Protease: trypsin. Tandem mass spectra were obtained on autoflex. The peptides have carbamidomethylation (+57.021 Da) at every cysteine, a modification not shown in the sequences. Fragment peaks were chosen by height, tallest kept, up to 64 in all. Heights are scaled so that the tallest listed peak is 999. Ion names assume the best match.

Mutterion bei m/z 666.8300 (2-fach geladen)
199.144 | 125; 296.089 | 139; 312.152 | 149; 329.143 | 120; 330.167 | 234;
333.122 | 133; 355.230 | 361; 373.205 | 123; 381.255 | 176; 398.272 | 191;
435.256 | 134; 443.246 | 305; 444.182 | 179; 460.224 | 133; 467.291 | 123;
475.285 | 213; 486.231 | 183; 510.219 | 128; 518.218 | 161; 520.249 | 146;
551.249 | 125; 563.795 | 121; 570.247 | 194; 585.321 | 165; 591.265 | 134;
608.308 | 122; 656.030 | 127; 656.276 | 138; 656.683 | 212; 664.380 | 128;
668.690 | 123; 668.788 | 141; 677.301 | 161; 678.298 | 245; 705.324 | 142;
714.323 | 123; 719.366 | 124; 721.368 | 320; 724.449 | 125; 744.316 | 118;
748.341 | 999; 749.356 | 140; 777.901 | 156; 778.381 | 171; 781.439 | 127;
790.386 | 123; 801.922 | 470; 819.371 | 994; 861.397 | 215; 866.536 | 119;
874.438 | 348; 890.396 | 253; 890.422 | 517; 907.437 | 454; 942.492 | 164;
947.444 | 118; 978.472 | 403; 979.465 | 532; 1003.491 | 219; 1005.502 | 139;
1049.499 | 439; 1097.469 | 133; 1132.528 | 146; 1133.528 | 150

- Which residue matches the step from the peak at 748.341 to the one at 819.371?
  The two peaks differ by 71.030; this matches alanine (A), residue mass 71.037.

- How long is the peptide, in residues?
  The peptide is 12 residues long.

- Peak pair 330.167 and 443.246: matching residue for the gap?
  The residue mass of leucine or isoleucine (L/I) is 113.084, which matches the gap of 113.079.

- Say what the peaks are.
  y5: 677.301
y6: 748.341
y7: 819.371
y8: 890.422
y9: 1003.491
y10: 1132.528
b3: 330.167
b4: 443.246
b6: 585.321
b3-18: 312.152
internal AAAD: 329.143
y10 iso1: 1133.528

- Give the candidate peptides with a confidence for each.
  #1 LSELAAADNCLR	almost certain